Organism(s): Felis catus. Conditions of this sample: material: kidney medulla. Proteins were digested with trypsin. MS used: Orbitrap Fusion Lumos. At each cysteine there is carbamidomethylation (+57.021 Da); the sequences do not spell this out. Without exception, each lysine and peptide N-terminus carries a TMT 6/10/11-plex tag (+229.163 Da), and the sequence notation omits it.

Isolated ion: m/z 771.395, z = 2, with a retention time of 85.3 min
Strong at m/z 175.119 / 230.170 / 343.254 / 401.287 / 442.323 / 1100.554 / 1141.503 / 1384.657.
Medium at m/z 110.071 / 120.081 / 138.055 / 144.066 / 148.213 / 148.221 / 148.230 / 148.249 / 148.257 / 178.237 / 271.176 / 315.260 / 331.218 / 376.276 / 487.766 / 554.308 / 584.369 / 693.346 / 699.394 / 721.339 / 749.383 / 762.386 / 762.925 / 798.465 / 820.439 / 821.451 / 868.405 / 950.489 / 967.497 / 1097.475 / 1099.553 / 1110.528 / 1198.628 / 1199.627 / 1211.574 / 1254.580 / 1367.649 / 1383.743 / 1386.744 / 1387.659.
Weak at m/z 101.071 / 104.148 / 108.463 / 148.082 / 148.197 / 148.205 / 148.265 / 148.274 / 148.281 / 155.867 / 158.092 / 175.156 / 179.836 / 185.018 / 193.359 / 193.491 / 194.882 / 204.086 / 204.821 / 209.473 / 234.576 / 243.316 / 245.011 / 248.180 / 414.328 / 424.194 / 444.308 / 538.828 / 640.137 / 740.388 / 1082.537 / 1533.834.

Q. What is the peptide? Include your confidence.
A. TTCEFTGDILR - confident

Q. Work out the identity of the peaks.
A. 230.170: whole tag | 1141.503: b8 | 175.119: y1 | 401.287: y3 | 721.339: b4 | 1211.574: y10 | 868.405: b5 | 1254.580: b9 | 950.489: y8 | 821.451: y7 | 762.386: prec-H2O++ | 331.218: b1 | 693.346: a4 | 271.176: y2-NH3 | 1110.528: y9 | 120.081: F immonium | 158.092: y1-NH3